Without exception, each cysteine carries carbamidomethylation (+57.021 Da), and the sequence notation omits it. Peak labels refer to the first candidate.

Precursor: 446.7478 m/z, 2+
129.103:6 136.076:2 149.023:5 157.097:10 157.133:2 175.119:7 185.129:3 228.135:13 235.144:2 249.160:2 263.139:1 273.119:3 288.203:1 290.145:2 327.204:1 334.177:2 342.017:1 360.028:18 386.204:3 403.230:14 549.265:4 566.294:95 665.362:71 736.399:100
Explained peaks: y1 +R at 175.119 | y2 +D at 290.145 | y3 +I at 403.230 | y4 +Y at 566.294 | y5 +V at 665.362 | y6 +A at 736.399 | b1 +[Carbamyl]-L at 157.097 | b2 +A at 228.135 | b3 +V at 327.204 | y2-NH3 at 273.119 | y3-NH3 at 386.204 | y4-NH3 at 549.265 | a1 at 129.103 | internal VY-CO at 235.144 | internal VY at 263.139 | internal AVY at 334.177 | imm. Y at 136.076
Rank 1: [Carbamyl]-LAVYIDR
Probability: 0.85
Calculated monoisotopic mass: 891.4814 Da | Precursor error: -0.4 ppm | Share of listed intensity explained: 91% | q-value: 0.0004 | Protein match: Prelamin-A/C (LMNA, P02545) | Protein positions: 42-48

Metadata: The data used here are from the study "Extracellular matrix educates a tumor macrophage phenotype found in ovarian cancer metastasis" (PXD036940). The sample was sourced from Homo sapiens. Decellularized tissue sections; ECM enriched, solubilized in 8 M urea, reduced, alkylated, Lys-C and trypsin digested; label-free nanoUPLC-MS/MS (Orbitrap), Mascot search. Sample details: clinical group: ovarian cancer metastasis; extract: ECM enrichment, urea solubilization, trypsin digest. Digest: trypsin. The measurements were made on Q Exactive.